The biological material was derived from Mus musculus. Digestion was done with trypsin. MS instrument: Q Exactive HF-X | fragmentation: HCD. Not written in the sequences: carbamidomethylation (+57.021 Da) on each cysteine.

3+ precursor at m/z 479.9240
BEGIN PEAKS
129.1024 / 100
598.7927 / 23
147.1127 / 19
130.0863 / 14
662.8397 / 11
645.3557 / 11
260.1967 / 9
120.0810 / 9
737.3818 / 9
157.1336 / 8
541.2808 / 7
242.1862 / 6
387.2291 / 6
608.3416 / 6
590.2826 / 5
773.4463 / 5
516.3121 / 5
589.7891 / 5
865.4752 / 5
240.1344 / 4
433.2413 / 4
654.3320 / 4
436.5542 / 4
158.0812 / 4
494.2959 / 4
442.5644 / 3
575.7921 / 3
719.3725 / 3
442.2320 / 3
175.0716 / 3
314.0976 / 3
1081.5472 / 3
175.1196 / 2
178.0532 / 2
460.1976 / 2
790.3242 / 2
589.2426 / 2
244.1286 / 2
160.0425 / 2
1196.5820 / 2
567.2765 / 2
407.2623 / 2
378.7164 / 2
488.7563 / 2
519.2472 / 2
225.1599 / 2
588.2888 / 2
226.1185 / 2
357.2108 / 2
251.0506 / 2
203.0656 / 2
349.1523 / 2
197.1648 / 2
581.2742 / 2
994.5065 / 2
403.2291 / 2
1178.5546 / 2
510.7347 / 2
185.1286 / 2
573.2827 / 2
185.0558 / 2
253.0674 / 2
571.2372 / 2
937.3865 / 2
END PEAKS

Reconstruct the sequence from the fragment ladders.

Precursor m/z 479.9240, charge 3+, neutral mass 1436.750 Da.

y ions, from the C-terminus, starting at water plus a proton (19.018):
y1 147.1127: +128.0949 = K
y2 260.1967: +113.0840 = L/I
y3 407.2623: +147.0656 = F
y4 494.2959: +87.0336 = S
y5 608.3416: +114.0457 = N
y6 737.3818: +129.0402 = E
y7 865.4752: +128.0934 = K
y8 994.5065: +129.0313 = E
y9 1081.5472: +87.0407 = S
y10 1196.5820: +115.0348 = D
The whole peptide (MH+) lies 241.18 above the last y ion, matching a mass that would fit K + L/I

The b ions, taken from the N-terminus, build up from a proton (1.007):
b2 242.1862: +241.1789 = a mass that would fit K + L/I
b3 357.2108: +115.0246 = D
b5 573.2827: +216.0719 = a mass that would fit D + T, or E + S
b 1178.5546: +605.2719 = residues not identified by this step
Delta mass, final b ion to full peptide (MH+ minus water): 241.19 = a mass that would fit K + L/I

Combined: (241.1789 Da)DSEKENSFLK. These steps give only the mass of each gap. Mass does not tell L from I, so L stands for either.

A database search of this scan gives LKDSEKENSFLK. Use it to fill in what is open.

The gap of 241.1789 is LK, calculated 241.179.
Peptide mass: 1436.751 Da (calculated).

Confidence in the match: 0.99
Explained peaks: 120.0810 imm(F), 129.1024 y1-H2O, 130.0863 y1-NH3, 147.1127 y1, 175.0716 int(DS-CO), 185.0558 int(DS-H2O), 203.0656 int(DS), 225.1599 b2-NH3, 242.1862 b2, 244.1286 int(KD), 260.1967 y2, 349.1523 int(NSF), 357.2108 b3, 407.2623 y3, 433.2413 y7^2, 442.2320 y11^3, 442.5644 y11^3 isotope, 488.7563 y8-H2O^2, 494.2959 y4, 541.2808 y9^2, 573.2827 b5, 581.2742 b10-NH3^2, 589.7891 b10^2, 590.2826 y10-NH3^2, 598.7927 y10^2, 608.3416 y5, 654.3320 y11-NH3^2, 662.8397 y11^2, 719.3725 y6-H2O, 737.3818 y6, 865.4752 y7, 994.5065 y8, 1081.5472 y9, 1178.5546 b10, 1196.5820 y10